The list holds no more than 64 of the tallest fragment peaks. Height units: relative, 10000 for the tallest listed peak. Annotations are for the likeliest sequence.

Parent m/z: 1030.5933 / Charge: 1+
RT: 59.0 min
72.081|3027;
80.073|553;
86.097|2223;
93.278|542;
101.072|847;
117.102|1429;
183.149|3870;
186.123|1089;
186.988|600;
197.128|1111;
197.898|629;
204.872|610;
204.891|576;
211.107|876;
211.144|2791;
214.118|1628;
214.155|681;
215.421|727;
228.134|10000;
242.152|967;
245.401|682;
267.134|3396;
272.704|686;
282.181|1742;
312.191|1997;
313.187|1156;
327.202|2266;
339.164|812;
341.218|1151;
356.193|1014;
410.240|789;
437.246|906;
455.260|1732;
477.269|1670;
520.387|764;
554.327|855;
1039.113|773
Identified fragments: 72.081 Imm-V; 86.097 Imm-L/I; 101.072 Imm-Q; 183.149 internal PI-CO; 186.123 internal NV-CO; 197.128 internal VP; 211.144 internal PI; 214.118 internal NV; 214.155 internal QI-CO; 228.134 b2; 242.152 internal QI; 267.134 y2; 312.191 internal PIT; 327.202 internal INV; 341.218 b3; 356.193 internal QIN; 437.246 b4-H2O; 455.260 b4; 477.269 y4; 554.327 b5
Peptide: VQINVPITF - 0.99
Modified residues: none; Bonds covered: 5 of 8; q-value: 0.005; Protein: Integrin beta-2 (ITGB2, P05107); Residues: 403-411; Species: Homo sapiens; Stretches of unproven order: V1-Q2, P6-I7, T8-F9

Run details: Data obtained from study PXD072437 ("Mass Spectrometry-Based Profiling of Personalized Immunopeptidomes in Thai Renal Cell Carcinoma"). Sample organism: Homo sapiens. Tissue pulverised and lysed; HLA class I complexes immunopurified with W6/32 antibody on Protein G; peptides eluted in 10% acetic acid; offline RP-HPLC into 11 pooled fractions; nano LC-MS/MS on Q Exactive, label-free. The sample: material: kidney tumour tissue; clinical group: renal cell carcinoma; extract: HLA class I immunopeptides (W6/32 immunoprecipitation); fraction: 8. The peptides were measured without protease digestion. Spectra were acquired on Q Exactive HF.